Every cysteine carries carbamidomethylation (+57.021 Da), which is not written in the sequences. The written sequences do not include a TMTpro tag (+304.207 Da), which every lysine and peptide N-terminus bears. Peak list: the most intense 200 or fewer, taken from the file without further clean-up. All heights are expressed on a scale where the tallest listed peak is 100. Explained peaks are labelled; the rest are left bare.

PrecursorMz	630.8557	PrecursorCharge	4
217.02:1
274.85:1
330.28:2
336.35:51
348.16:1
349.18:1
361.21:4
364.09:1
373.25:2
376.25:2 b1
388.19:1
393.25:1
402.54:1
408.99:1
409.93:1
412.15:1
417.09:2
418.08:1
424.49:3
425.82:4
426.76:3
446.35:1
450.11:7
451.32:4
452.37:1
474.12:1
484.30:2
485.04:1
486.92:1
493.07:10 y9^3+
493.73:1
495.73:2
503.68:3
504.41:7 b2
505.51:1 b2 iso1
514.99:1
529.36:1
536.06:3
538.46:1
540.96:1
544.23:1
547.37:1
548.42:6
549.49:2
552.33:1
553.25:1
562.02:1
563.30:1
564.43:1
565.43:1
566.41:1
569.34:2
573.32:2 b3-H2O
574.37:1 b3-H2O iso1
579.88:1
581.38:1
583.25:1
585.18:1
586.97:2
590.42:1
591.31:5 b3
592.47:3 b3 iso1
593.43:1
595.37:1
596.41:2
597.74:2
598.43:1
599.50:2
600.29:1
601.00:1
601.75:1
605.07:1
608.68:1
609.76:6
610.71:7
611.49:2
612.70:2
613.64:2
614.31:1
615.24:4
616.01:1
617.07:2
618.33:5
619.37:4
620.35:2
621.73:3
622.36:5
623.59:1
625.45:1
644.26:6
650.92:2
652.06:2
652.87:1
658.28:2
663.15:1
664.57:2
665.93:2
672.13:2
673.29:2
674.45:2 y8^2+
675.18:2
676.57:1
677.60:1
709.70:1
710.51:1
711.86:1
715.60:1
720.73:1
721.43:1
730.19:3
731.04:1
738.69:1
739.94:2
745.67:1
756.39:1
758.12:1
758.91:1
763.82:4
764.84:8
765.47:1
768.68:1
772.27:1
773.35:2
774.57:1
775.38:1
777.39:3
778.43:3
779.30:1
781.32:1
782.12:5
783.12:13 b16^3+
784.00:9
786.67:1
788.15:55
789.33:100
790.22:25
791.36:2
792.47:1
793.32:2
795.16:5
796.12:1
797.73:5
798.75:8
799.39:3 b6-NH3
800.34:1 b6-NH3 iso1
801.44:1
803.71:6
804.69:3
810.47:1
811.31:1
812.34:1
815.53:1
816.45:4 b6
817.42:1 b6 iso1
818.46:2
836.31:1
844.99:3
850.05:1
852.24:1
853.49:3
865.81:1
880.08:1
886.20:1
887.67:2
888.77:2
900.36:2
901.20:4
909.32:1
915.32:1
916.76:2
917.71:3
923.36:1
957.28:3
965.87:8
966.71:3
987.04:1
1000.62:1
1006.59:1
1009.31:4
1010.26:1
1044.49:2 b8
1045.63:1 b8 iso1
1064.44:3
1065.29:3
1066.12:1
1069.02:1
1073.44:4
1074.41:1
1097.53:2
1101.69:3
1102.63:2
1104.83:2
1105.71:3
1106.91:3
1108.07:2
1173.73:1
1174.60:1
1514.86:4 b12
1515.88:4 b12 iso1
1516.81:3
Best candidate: AQSPGAVEEILDRENKR (confidence 0.99)
Theoretical neutral mass: 2519.3953 Da
Bond coverage: 8 of 16
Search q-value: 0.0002
Source protein: BET1-like protein (BET1L, Q9NYM9)
Taxon: Homo sapiens
Order not fixed by the main ion series: P4-A6, V7-E8, I10-D12, R13-K16

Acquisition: Taxonomy: Homo sapiens. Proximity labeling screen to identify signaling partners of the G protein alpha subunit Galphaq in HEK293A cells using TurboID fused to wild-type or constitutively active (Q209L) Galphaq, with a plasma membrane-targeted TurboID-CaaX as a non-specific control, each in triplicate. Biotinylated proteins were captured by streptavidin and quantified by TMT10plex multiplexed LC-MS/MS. Recorded for this sample: strain: HEK293A; material: cells; extract: streptavidin pulldown of biotinylated proteins; multiplexed conditions: Galphaq(Q209L)-TurboID, Galphaq(wild type)-TurboID, TurboID-CaaX control. Protease used: trypsin. Acquisition details: instrument Orbitrap Fusion, fragmentation CID. Low-resolution MS/MS; allow 0.5 m/z on fragment masses.